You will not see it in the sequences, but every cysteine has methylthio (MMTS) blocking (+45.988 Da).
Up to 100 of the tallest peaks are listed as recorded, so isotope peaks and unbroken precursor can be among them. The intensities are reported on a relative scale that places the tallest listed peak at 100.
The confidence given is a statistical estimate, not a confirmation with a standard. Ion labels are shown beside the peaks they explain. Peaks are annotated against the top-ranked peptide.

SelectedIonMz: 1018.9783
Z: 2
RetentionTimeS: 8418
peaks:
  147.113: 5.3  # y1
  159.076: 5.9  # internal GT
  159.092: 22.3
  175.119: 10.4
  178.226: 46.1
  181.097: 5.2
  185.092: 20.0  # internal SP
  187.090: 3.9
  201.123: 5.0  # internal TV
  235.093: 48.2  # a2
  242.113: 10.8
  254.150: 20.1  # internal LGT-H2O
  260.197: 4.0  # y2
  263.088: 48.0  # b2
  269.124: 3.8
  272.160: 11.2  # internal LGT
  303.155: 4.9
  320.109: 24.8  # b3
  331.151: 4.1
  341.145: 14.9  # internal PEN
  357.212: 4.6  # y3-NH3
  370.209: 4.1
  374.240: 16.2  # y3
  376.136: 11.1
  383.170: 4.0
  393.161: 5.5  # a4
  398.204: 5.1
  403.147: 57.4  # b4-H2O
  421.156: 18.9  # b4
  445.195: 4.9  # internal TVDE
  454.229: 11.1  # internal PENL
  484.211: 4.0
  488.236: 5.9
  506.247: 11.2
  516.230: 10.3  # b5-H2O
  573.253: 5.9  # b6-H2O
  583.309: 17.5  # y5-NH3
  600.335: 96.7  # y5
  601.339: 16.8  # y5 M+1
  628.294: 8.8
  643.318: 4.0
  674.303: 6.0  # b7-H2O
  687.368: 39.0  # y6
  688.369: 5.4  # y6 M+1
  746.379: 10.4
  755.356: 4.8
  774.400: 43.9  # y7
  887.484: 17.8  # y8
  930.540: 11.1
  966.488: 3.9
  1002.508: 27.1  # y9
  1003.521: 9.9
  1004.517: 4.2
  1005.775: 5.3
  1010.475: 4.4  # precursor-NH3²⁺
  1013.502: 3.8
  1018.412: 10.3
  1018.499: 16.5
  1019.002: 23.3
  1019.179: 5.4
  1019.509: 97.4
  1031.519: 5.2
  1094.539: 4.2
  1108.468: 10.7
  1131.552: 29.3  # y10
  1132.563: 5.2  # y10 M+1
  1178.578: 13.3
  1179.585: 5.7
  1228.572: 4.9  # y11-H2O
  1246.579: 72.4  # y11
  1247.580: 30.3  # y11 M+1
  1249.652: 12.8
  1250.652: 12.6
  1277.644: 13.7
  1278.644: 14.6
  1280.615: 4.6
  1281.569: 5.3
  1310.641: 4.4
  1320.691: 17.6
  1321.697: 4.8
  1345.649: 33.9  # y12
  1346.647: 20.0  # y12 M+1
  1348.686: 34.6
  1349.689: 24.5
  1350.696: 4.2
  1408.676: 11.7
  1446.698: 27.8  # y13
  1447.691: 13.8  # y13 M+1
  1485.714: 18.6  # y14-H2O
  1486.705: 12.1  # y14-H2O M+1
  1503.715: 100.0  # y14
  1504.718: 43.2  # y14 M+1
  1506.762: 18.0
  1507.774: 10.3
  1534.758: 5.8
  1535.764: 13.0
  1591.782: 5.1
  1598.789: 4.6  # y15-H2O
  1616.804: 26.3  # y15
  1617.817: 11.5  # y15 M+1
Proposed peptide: CLGTLGTVDEDLSSPENLK
Confidence: confident, 99%
Modified residues: only the fixed ones; Precursor error: -1.1 ppm; Explained intensity: 63%; Bonds covered: 16 of 18; Source protein: Testis-expressed protein 10 (Tex10, Q3URQ0); Protein positions: 299-317; Species: Mus musculus; Measured neutral mass: 2035.942 Da; Stretches of unproven order: C1-L2, P15-E16

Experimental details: Derived from Mus musculus. The sample: strain: TSGFP trophoblast stem cell line; material: trophoblast stem cells; genotype: Tbl1x-3xFlag overexpression; treatment: PD0325901; dose: 3 µM; extract: anti-FLAG co-immunoprecipitation of nuclear extract, on-bead digest; method: Orbitrap Fusion Lumos. The proteins were cleaved with trypsin. Peptides were fragmented with HCD.